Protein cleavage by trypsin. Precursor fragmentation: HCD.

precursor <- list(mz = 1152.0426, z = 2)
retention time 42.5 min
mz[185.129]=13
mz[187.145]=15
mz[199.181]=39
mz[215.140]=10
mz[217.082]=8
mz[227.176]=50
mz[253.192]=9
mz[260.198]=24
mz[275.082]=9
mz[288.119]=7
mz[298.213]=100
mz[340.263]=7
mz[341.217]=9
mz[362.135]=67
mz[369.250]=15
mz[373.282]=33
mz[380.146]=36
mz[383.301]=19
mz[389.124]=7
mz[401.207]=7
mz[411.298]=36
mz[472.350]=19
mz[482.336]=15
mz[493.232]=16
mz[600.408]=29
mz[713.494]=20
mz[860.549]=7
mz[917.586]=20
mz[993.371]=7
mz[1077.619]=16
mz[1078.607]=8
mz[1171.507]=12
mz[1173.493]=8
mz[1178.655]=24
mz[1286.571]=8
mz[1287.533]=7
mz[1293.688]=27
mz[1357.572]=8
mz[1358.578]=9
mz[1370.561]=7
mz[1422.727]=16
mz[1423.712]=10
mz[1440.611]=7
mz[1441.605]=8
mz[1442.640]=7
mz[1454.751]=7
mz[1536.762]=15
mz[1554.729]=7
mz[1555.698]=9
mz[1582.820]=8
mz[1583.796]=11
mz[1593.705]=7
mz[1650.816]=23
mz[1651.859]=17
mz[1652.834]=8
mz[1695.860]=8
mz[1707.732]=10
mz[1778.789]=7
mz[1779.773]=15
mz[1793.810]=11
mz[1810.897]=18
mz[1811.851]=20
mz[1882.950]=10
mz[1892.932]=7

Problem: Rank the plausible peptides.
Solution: {"DTYLC[Carbamidomethyl]NNEDTC[Carbamidomethyl]GFIQVLLK": "99%"}

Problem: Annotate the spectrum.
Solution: [(217.082, "b2"), (260.198, "y2"), (341.217, "internal-IQV"), (362.135, "b3-H2O"), (373.282, "y3"), (380.146, "b3"), (389.124, "internal-C[Carbamidomethyl]NN"), (472.350, "y4"), (493.232, "b4"), (600.408, "y5"), (713.494, "y6"), (860.549, "y7"), (917.586, "y8"), (993.371, "b8-NH3"), (1077.619, "y9"), (1178.655, "y10"), (1293.688, "y11"), (1422.727, "y12"), (1536.762, "y13"), (1650.816, "y14"), (1793.810, "y15-NH3")]